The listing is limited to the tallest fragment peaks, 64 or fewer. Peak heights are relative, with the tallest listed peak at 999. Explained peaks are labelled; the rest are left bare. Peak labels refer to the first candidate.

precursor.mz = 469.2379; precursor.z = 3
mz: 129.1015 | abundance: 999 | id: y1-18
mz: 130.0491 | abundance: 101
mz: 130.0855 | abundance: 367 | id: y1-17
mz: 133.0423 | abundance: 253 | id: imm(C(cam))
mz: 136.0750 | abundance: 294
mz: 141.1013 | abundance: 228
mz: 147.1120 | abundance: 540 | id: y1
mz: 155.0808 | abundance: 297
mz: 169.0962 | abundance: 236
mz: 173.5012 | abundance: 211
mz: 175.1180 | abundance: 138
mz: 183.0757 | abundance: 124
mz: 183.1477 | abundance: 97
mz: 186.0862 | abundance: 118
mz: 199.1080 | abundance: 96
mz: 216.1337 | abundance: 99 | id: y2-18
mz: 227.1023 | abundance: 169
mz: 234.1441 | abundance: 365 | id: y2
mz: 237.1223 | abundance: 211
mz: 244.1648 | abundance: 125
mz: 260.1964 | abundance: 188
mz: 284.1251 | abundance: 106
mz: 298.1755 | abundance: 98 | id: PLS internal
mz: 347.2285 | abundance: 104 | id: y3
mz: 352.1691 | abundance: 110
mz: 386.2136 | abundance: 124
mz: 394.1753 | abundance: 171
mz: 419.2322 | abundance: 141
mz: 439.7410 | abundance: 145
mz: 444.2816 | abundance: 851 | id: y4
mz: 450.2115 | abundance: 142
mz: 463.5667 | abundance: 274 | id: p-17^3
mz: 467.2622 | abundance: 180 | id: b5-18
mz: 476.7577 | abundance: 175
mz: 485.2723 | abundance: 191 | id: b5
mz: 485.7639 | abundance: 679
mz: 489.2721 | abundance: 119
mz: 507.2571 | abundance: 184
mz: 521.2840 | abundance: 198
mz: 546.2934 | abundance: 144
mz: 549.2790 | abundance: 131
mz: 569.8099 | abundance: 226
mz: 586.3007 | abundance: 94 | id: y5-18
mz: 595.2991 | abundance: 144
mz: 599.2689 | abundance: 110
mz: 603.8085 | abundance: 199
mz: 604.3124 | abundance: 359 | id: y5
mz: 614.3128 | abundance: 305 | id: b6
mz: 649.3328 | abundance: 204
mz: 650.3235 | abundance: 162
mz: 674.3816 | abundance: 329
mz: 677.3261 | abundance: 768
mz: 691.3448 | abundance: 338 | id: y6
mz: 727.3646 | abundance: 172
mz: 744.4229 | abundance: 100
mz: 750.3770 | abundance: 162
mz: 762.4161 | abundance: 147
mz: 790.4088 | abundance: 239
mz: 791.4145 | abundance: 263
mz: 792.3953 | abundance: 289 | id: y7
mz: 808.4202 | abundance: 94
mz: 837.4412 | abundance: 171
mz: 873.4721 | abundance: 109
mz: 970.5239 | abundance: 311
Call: KPASTETSC[Carbamidomethyl]PLSK (confidence 99%)
Modifications: carbamidomethylation on C9
Chemical formula: C58H100N16O22S
Error: -0.0 ppm
Matched intensity: 39%
Bonds covered: 8 of 12
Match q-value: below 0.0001
Protein match: Phosphatidylinositol 3,4,5-trisphosphate 5-phosphatase 2 (Inppl1, Q6P549)
Species: Mus musculus
Measured neutral mass: 1404.692 Da
Order not fixed by the main ion series: K1-T5
Likely also present: VYREELK, charge 2, m/z 468.76; its peaks: 260.1964: y2 | 674.3816: y5 | 677.3261: b5 | 790.4088: b6 | 837.4412: y6

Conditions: Source organism: Mus musculus. The peptides result from digestion with trypsin. Instrument: Orbitrap Fusion Lumos; fragmentation: HCD.